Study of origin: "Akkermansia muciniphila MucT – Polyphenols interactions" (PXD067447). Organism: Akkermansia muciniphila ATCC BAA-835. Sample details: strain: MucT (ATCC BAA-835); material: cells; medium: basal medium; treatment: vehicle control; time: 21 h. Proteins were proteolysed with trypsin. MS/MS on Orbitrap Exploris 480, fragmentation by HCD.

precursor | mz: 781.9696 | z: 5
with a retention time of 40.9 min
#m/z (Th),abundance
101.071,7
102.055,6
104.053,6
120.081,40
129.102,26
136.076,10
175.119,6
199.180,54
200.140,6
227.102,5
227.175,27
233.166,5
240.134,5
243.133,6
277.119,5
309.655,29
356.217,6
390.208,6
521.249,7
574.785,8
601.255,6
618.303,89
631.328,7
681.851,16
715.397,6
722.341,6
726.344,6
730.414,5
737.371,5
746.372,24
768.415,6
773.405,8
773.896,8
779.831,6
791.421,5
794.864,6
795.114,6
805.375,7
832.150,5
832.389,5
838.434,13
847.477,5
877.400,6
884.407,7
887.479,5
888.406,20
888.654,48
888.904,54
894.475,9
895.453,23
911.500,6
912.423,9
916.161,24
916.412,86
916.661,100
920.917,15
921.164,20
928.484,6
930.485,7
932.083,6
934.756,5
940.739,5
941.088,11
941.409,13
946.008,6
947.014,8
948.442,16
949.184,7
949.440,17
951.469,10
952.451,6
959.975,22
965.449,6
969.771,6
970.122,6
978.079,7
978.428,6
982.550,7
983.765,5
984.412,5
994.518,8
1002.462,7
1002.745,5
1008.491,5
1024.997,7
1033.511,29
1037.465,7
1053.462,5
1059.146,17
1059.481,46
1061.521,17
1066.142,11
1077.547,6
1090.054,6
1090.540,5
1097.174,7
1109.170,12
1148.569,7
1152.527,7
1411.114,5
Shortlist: {"IIEPEKSSDLQMFCDRYERAEQMFGNGLPMNTR": "good, 90%"}
Chemical formula: C166H261N47O54S4
Calculated monoisotopic mass: 3904.8005 Da
Precursor error: +2.8 ppm
Explained intensity: 28%
Source protein: Phosphate acetyltransferase (Amuc_1428, B2UKX7)
Order taken from the database: P4-K6, S7-D9, Q11-G27, N31-T32
Annotated peaks:
175.119 y1 +R
390.208 y3 +NT
521.249 y4 +M
618.303 y5 +P
309.655 y5++
932.083 y23+++
969.771 y24+++ +L
1066.142 y27+++ +SSD
227.175 b2 +II
356.217 b3 +E
1059.146 b27+++
199.180 a2
101.071 immonium Q
102.055 immonium E
104.053 immonium M
120.081 immonium F
136.076 immonium Y
1059.481 b27+++ M+1
Looks chimeric with: AKYAGEEQALFENLAETLGYHANKTAMR (4+), giving b2 200.140, y7 791.421, b8 877.400, y8 928.484, b9 948.442, b10 1061.521, y10 1148.569